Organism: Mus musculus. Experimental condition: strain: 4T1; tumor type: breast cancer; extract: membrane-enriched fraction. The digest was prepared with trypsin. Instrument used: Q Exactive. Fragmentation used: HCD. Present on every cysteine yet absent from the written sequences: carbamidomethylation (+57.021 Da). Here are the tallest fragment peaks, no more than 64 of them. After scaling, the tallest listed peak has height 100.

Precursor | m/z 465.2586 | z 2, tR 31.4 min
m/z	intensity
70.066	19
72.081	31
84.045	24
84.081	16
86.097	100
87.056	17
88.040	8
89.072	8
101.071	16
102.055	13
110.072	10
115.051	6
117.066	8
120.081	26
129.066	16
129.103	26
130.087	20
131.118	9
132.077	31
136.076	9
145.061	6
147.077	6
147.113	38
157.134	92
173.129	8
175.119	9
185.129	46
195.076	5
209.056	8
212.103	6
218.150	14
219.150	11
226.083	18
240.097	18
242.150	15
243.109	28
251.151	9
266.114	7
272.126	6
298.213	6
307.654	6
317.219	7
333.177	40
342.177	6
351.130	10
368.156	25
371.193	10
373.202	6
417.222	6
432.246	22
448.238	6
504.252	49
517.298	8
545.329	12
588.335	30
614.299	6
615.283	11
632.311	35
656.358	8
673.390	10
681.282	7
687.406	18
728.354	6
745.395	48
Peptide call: NQVAAEVAK
Estimated confidence: 0.99
Formula: C39H68N12O14
Mass error: +5.2 ppm
Matched intensity: 31%
Precursor neutral mass: 928.503 Da
Residues whose order the peaks leave open: N1-Q2, A5-E6
Peak labels: 147.113 y1, 218.150 y2, 317.219 y3, 517.298 y5, 588.335 y6, 687.406 y7, 243.109 b2, 342.177 b3, 129.103 y1-H2O, 130.087 y1-NH3, 226.083 b2-NH3, 87.056 a1, 242.150 int. VAA, 272.126 int. AAE, 371.193 int. VAAE, 72.081 imm. V, 84.045 imm. E-H2O, 84.081 imm. K-NH3, 101.071 imm. Q, 102.055 imm. E